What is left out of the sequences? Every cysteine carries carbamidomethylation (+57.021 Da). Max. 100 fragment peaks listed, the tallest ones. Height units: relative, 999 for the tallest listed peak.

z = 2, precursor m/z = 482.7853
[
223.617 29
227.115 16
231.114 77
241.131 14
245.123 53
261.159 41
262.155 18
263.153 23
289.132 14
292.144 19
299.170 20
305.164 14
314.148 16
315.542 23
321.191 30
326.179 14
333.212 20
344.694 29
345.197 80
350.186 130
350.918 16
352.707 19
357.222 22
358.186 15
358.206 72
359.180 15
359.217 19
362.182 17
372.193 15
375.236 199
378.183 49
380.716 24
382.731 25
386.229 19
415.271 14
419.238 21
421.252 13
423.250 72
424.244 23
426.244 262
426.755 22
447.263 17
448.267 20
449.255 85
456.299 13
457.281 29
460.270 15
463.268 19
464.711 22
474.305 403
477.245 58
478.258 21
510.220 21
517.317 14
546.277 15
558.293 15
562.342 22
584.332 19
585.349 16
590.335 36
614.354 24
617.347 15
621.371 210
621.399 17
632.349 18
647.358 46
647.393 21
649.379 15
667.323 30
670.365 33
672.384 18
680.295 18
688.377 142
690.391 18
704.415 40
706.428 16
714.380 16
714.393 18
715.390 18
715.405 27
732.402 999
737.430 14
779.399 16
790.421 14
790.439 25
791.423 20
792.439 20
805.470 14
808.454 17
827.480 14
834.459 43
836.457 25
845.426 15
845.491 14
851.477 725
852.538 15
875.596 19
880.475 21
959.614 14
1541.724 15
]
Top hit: LFT[Dehydrated]FVLSR, 90%
Molecular formula: C48H73N11O10
Calculated monoisotopic mass: 963.5542 Da
Error: +1.9 ppm
Matched intensity: 45%
Cleavages seen: 7 of 7
Neutral mass: 963.556 Da
Labelled peaks:
851.477	y7
474.305	y4
426.244	y7^2
621.371	y5
375.236	y3
231.114	int FT[Dehydrated]
358.206	y3-NH3
245.123	y2-NH3
378.183	int FT[Dehydrated]F
834.459	y7-NH3
261.159	b2
704.415	y6
590.335	b5
457.281	y4-NH3
790.439	b7
357.222	y3-H2O
562.342	a5
352.707	y6^2
262.155	y2
447.263	int FVLS
456.299	y4-H2O

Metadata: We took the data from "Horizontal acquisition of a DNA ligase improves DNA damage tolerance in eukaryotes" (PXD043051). The sample was sourced from Adineta vaga. Sample details: material: whole animal soluble protein extract. The enzyme used for digestion was trypsin. Instrument of acquisition: timsTOF Pro.